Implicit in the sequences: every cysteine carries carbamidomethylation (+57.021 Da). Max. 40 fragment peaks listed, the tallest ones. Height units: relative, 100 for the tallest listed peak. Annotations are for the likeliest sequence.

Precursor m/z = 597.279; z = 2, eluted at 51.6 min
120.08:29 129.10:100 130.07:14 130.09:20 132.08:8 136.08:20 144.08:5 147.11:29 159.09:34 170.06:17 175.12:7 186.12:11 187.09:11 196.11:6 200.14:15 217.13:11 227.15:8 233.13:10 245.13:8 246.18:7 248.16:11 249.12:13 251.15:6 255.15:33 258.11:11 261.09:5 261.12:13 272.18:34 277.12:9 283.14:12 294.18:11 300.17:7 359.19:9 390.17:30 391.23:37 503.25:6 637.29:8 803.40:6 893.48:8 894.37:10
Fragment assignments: 147.11 is y1 +K, 248.16 is y2 +T, 637.29 is y5 +MEE, 300.17 is b2 +WL, 129.10 is y1-H2O, 130.09 is y1-NH3, 359.19 is y3-H2O, 272.18 is a2, 258.11 is int AAD, 159.09 is imm(W)
Candidates, best first:
1. WLAADMEETK [highly likely]
Molecular formula: C52H80N12O18S
Share of listed intensity explained: 40%
Bonds covered: 4 of 9
Species: Treponema denticola
Measured neutral mass: 1192.543 Da
Stretches of unproven order: W1-L2, A3-D5, M6-E8

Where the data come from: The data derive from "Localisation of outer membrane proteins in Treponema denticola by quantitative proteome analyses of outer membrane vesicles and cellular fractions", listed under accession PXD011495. Sample from Treponema denticola ATCC 35405. Digestion protease: trypsin. Instrument: Q Exactive.